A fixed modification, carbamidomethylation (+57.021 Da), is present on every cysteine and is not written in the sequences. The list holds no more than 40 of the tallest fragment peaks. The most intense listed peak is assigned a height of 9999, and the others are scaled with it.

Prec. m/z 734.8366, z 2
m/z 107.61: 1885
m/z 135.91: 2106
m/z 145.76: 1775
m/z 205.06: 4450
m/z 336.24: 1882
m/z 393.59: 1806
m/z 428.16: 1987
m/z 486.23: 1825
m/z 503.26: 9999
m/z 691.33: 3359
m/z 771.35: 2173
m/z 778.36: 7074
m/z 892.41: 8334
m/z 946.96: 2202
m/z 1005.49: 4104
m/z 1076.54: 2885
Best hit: M[+15.9949]GSTALNSSTPSGSR [99%]
Molecular formula: C56H97N19O25S; Theoretical neutral mass: 1467.6624 Da; Error: -2.5 ppm; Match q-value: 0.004; Measured neutral mass: 1467.659 Da; Stretches of unproven order: M1-G2, S3-T4, S9-T10, P11-R15
Assignments:
* 205.06 = b2
* 486.23 = y5-NH3
* 503.26 = y5
* 691.33 = y7
* 778.36 = y8
* 892.41 = y9
* 1005.49 = y10
* 1076.54 = y11

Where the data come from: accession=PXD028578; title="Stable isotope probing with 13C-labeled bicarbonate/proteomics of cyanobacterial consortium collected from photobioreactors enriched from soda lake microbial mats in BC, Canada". The sample is from Phormidium sp. OSCR. Sample details: material: cell pellet; treatment: 13C-bicarbonate (2% 13C); setting: stirred photobioreactor, 16:8 h light:dark. enzyme=trypsin. Acquired on Q Exactive with HCD.